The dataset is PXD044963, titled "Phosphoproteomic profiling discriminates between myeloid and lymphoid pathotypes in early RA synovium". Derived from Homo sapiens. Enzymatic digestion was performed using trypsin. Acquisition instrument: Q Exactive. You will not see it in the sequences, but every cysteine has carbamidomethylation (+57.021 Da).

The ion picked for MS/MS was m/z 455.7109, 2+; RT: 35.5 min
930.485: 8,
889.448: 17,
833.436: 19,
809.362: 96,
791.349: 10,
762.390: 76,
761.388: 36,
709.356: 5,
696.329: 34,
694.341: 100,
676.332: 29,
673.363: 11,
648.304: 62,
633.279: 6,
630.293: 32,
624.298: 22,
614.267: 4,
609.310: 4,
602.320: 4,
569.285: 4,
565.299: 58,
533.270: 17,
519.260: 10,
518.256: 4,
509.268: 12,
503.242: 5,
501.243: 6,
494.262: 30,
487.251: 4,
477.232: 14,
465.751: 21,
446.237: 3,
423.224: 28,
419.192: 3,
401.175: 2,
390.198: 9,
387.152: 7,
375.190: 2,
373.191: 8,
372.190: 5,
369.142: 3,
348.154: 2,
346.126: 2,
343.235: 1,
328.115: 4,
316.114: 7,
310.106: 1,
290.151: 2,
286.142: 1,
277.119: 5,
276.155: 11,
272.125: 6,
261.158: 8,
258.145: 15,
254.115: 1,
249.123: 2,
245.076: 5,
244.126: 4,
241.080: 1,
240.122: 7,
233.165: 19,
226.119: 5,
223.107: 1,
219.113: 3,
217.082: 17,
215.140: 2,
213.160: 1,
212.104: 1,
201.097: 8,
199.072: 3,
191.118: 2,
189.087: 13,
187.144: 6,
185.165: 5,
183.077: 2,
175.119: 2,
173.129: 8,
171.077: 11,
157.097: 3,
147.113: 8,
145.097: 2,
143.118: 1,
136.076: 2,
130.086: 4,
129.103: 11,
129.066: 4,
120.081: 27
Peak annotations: 147.113 (y1), 276.155 (y2), 423.224 (y3), 494.262 (y4), 565.299 (y5), 694.341 (y6), 809.362 (y7), 217.082 (b2), 346.126 (b3), 129.103 (y1-H2O), 130.086 (y1-NH3), 258.145 (y2-H2O), 477.232 (y4-NH3), 676.332 (y6-H2O), 199.072 (b2-H2O), 328.115 (b3-H2O), 189.087 (a2), 191.118 (internal AF-CO), 219.113 (internal AF), 245.076 (internal DE), 249.123 (internal FQ[Deamidated]-CO), 254.115 (internal EAA-H2O), 272.125 (internal EAA), 277.119 (internal FQ[Deamidated]), 290.151 (internal AAF), 316.114 (internal DEA), 348.154 (internal AFQ[Deamidated]), 387.152 (internal DEAA), 419.192 (internal EAAF), 120.081 (imm F)
Best candidate: TDEAAFQ[Deamidated]K
Confidence: 0.99
Next best: nothing close
Modified residues: deamidation on Q7
Elemental formula: C39H59N9O16
Mass error: -0.8 ppm
Explained intensity: 47%
Bond coverage: 7 of 7
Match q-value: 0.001
Measured neutral mass: 909.407 Da
Residues the ladder does not order: none